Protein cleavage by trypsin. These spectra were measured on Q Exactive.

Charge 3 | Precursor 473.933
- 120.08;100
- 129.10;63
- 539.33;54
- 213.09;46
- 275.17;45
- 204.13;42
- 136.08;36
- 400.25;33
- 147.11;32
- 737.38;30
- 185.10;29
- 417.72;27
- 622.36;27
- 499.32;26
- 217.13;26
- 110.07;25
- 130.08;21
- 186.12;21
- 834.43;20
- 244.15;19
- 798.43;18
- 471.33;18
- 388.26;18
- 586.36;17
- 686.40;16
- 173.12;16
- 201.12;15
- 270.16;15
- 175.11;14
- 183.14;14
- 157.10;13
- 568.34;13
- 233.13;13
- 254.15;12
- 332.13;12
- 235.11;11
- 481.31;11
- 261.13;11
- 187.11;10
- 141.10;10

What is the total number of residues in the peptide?
It has 14 residues.

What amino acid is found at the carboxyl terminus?
K (lysine).

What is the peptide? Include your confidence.
KGTLVSPDFSLAGK [near certain]

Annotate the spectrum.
{"imm(F)": 120.08, "y1-H2O": 129.10, "b2": 186.12, "y2": 204.13, "internal FS": 235.11, "y3": 275.17, "y4": 388.26, "b4": 400.25, "y8²⁺": 417.72, "a5": 471.33, "b5-H2O": 481.31, "b5": 499.32, "b6-H2O": 568.34, "b6": 586.36, "y6": 622.36, "y7": 737.38, "b8": 798.43, "y8": 834.43}

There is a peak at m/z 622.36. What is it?
That's y6 at m/z 622.36, in other words the last 6 residues (FSLAGK), charge 1+.

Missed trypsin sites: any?
It contains 1, located after K1.